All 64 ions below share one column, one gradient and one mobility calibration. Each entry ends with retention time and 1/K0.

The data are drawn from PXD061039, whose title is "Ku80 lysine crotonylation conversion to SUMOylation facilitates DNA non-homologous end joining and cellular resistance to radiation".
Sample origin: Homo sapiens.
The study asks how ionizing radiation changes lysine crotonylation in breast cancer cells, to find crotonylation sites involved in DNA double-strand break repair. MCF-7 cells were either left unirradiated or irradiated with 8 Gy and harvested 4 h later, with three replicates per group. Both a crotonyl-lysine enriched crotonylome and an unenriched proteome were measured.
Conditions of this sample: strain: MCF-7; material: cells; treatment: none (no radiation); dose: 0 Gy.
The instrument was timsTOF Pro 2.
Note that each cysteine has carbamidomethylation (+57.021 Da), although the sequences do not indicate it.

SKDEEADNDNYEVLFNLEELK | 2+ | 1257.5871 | 67.3 min | 1.285
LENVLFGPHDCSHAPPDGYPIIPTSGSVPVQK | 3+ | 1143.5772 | 56.8 min | 1.087
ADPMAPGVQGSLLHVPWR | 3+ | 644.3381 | 58.4 min | 0.877
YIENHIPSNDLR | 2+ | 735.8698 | 17.1 min | 0.998
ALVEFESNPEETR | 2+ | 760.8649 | 30.3 min | 1.044
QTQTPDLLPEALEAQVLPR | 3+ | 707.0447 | 75.7 min | 0.978
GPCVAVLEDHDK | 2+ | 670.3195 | 15.0 min | 0.985
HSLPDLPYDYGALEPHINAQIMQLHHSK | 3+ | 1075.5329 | 55.7 min | 1.136
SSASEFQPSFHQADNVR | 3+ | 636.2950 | 21.0 min | 0.841
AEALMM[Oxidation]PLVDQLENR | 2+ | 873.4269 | 67.7 min | 1.093
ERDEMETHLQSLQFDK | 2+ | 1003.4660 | 29.5 min | 1.170
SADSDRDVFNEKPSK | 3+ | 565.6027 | 6.8 min | 0.861
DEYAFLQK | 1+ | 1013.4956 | 29.4 min | 1.264
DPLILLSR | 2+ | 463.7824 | 54.6 min | 0.818
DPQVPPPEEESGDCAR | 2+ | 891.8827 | 14.0 min | 1.062
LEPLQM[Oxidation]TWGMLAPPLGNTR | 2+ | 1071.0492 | 73.9 min | 1.244
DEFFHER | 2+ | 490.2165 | 11.5 min | 0.834
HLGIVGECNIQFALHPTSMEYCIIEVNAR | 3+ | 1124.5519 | 71.3 min | 1.132
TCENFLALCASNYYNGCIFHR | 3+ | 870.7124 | 64.0 min | 1.060
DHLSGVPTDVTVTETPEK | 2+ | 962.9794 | 29.9 min | 1.176
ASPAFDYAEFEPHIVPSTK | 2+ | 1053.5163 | 56.1 min | 1.246
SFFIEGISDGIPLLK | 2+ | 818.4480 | 81.8 min | 1.091
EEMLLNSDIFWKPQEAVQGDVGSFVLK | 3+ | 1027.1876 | 80.8 min | 1.079
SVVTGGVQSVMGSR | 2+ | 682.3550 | 28.1 min | 0.968
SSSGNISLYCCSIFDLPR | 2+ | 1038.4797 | 68.7 min | 1.183
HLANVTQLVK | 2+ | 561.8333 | 18.5 min | 0.908
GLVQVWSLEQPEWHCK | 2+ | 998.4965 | 55.4 min | 1.220
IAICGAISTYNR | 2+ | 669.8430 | 31.1 min | 0.966
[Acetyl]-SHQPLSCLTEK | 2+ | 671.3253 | 21.3 min | 0.972
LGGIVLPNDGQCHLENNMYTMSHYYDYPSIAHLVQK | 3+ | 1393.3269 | 67.6 min | 1.195
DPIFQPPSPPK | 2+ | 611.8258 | 37.5 min | 0.917
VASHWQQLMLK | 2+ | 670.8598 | 28.9 min | 0.989
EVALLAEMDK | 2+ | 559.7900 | 42.9 min | 0.897
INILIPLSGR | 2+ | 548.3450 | 57.6 min | 0.867
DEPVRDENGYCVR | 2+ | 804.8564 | 9.6 min | 1.027
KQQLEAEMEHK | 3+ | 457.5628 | 2.6 min | 0.774
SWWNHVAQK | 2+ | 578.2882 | 17.5 min | 0.906
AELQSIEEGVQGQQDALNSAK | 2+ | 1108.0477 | 40.4 min | 1.234
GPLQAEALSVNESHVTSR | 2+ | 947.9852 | 26.3 min | 1.220
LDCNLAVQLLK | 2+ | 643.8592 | 54.0 min | 0.978
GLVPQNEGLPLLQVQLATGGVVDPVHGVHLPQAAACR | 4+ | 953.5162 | 78.1 min | 1.111
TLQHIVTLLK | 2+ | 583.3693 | 33.3 min | 0.954
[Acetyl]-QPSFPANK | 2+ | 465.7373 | 10.8 min | 0.794
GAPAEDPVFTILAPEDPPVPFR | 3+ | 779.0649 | 82.0 min | 0.925
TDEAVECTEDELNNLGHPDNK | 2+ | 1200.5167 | 38.8 min | 1.275
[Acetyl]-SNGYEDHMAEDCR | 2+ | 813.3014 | 11.3 min | 1.050
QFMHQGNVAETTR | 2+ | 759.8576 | 7.6 min | 1.021
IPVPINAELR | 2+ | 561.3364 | 40.4 min | 0.900
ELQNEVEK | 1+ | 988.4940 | 6.2 min | 1.145
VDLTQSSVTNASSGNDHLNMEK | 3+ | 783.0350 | 25.8 min | 0.992
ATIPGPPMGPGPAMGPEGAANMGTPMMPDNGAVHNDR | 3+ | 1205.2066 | 56.4 min | 1.111
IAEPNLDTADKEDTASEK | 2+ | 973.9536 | 15.8 min | 1.126
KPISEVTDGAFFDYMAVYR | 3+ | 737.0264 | 66.1 min | 0.910
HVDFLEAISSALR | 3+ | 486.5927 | 73.5 min | 0.828
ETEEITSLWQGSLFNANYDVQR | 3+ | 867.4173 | 77.5 min | 0.994
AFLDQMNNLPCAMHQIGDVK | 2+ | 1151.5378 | 61.4 min | 1.283
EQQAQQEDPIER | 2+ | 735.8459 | 8.2 min | 0.961
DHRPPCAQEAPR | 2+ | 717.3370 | 1.1 min | 0.947
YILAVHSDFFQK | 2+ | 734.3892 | 44.9 min | 1.053
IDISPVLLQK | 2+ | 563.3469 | 48.5 min | 0.901
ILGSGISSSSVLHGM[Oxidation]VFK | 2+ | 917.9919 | 43.5 min | 1.238
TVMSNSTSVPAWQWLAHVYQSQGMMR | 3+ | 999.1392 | 78.7 min | 1.056
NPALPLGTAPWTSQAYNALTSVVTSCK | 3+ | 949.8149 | 82.9 min | 1.125
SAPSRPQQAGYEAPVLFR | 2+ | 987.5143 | 32.1 min | 1.177